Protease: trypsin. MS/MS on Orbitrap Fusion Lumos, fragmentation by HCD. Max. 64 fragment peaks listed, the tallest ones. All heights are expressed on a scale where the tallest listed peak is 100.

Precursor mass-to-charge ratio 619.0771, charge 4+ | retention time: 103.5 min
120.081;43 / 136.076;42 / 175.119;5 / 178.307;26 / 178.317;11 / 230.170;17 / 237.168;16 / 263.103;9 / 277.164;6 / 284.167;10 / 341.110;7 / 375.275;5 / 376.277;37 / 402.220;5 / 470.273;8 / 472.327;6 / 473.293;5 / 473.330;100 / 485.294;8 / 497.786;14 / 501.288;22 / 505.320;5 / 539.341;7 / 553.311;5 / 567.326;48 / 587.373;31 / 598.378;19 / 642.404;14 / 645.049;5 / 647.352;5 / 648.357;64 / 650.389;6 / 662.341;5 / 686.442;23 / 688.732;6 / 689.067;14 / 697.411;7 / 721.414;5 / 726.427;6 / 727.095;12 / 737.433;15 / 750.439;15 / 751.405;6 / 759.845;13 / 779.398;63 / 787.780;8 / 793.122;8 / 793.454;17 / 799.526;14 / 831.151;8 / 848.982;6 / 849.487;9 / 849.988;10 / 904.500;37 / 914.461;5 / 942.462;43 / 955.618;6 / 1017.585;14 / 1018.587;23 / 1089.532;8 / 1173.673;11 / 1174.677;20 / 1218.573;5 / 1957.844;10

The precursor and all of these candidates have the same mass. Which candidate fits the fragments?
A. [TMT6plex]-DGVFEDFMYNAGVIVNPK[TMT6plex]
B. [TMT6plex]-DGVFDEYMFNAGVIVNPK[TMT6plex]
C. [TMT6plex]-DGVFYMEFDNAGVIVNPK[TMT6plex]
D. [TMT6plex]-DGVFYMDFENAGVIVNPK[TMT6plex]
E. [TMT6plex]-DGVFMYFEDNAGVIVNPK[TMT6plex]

Option E. A count of matched b and y ions gives 10 for A, 10 for B, 12 for C, 11 for D and 14 for E.

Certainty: confident
Fragment annotation:
120.081 → imm(F)
136.076 → imm(Y)
230.170 → intact tag
237.168 → y2++
376.277 → y1
402.220 → b2
473.293 → a3
473.330 → y2
501.288 → b3
505.320 → y8-NH3++
587.373 → y3
648.357 → b4
686.442 → y4
751.405 → a5
779.398 → b5
799.526 → y5
914.461 → a6
942.462 → b6
955.618 → y7
1089.532 → b7
1218.573 → b8